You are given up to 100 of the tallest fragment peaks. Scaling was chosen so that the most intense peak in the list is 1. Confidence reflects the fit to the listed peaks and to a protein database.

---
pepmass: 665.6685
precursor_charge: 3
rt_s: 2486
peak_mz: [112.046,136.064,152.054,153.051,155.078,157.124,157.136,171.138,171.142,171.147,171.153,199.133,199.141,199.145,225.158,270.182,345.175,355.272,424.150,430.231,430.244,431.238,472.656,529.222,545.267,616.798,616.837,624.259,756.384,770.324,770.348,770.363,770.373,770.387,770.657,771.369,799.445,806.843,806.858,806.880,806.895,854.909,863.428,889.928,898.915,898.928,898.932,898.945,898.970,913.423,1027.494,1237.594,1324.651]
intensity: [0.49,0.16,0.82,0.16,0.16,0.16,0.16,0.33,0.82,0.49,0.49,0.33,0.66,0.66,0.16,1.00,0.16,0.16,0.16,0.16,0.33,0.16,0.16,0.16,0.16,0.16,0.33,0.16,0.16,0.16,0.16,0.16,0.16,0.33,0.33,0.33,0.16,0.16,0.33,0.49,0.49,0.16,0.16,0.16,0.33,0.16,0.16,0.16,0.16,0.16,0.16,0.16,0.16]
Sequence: VVAISSNSTQTHPQDGPEK
Certainty: 90%
Modified residues: none | Chemical formula: C83H135N25O32 | Calculated monoisotopic mass: 1993.9705 Da | Share of listed intensity explained: 24% | Cleavages seen: 7 of 18 | Source protein: Thioredoxin domain-containing protein (CHLRE_17g715500v5, A8JDA2) | Residues: 105-123 | Stretches of unproven order: S5-S8, T9-H12, P13-Q14, G16-K19
Peak annotations: 171.147 a2 | 199.145 b2 | 270.182 b3 | 430.231 y4 | 545.267 y5 | 770.363 y7 | 806.858 y15++ | 854.909 y16-NH3++ | 889.928 y17-H2O++ | 898.928 y17++ | 1237.594 y11

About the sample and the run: The sample was taken from Chlamydomonas reinhardtii. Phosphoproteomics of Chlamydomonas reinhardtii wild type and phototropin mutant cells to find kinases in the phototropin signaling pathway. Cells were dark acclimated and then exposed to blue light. Proteins were proteolysed with trypsin. Recorded on TripleTOF 5600.